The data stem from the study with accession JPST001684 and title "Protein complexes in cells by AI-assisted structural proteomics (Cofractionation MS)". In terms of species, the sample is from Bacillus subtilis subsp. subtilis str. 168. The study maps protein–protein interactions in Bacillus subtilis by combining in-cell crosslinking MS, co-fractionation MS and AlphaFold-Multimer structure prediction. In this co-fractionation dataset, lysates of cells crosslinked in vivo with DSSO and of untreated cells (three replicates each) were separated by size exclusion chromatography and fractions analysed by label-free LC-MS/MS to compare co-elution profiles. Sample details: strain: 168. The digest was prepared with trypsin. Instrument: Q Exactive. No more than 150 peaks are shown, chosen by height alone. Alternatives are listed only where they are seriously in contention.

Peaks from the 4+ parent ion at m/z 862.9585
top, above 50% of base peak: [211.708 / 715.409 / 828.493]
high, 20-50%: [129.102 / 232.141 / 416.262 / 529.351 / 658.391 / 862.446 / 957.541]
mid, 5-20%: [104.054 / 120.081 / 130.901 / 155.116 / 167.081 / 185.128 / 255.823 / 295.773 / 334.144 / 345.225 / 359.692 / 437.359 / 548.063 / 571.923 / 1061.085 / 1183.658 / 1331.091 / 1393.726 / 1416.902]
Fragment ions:
y2: 232.14
y3: 345.23
y4: 416.26
y5: 529.35
y6: 658.39
y7: 715.41
y8: 828.49
y9: 957.54
int. LA: 185.13
M immonium: 104.05
Proposed peptides:
1. NQRPIVSVGDEVVKGEILADGPSMELGELALGR | probable
Modifications: none | Chemical formula: C148H250N42O50S | Precursor error: +0.5 ppm | Intensity explained: 51% | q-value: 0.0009 | Source protein: DNA-directed RNA polymerase subunit beta (rpoB, P37870)